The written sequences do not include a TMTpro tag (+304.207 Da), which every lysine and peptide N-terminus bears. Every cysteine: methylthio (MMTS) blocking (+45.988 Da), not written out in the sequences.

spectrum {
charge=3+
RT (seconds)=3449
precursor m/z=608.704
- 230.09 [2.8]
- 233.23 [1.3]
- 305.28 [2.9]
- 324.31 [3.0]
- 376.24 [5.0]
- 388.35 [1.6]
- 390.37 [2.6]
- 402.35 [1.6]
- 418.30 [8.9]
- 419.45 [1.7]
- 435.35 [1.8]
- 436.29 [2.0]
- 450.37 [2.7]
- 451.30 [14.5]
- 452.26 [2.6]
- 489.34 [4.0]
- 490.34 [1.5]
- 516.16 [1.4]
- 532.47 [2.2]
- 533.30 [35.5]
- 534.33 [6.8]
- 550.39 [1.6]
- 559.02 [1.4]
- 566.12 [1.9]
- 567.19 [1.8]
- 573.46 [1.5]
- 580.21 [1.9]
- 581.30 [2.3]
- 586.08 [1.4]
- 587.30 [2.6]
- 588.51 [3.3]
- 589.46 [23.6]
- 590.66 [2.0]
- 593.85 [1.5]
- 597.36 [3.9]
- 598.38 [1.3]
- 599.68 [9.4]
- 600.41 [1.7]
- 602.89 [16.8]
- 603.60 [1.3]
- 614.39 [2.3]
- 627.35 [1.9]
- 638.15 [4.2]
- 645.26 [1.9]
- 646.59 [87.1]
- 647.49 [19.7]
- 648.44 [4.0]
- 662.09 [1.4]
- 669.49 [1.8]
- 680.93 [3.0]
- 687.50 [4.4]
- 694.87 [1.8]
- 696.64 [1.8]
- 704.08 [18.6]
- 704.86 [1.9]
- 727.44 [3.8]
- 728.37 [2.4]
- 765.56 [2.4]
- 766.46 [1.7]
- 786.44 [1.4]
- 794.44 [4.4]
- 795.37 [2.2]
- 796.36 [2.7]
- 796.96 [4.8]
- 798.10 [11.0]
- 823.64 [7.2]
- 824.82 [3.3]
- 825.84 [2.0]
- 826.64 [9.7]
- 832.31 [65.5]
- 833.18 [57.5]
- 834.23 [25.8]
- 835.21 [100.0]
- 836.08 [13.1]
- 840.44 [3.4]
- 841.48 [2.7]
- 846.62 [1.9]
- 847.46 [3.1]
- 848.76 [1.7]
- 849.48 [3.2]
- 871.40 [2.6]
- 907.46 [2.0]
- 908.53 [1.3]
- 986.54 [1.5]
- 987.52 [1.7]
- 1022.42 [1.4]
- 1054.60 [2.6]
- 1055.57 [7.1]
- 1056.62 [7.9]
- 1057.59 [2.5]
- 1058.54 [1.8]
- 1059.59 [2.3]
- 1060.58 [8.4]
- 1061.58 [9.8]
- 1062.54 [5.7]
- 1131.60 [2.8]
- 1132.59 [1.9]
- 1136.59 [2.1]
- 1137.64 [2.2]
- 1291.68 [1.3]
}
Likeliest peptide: LDNFINRPVK
Estimated confidence: 99%
Mods: only the fixed ones
Monoisotopic mass: 1823.0914 Da
Backbone bonds with an ion: 4 of 9
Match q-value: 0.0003
Source protein: Bifunctional ligase/repressor BirA (birA, P06709)
Ions assigned:
m/z 390.37: a1
m/z 418.30: b1
m/z 419.45: b1 isotope
m/z 451.30: y1
m/z 452.26: y1 isotope
m/z 532.47: y2-H2O
m/z 533.30: b2
m/z 534.33: b2 isotope
m/z 589.46: b7 2+ or y7 2+
m/z 602.89: parent-H2O 3+
m/z 646.59: y8 2+
m/z 687.50: b9 2+
m/z 704.08: y9 2+
m/z 794.44: b4
m/z 795.37: b4 isotope

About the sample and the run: The sample was prepared from Homo sapiens. Streptavidin pull-down of biotinylated proteins, on-bead LysC/trypsin digestion, TMTpro 16-plex labelling, high-pH reversed-phase fractionation into 5 fractions; nanoLC C18 on Orbitrap Fusion Lumos, SPS-MS3 reporter quantitation. Sample conditions: strain: neuroblastoma cell line expressing inducible ALK-BirA*; material: cells; extract: streptavidin pull-down of biotinylated proteins. Protease used: trypsin. Instrument: Orbitrap Fusion Lumos; fragmentation: CID. Fragments were measured at unit resolution, so match them within 0.5 m/z.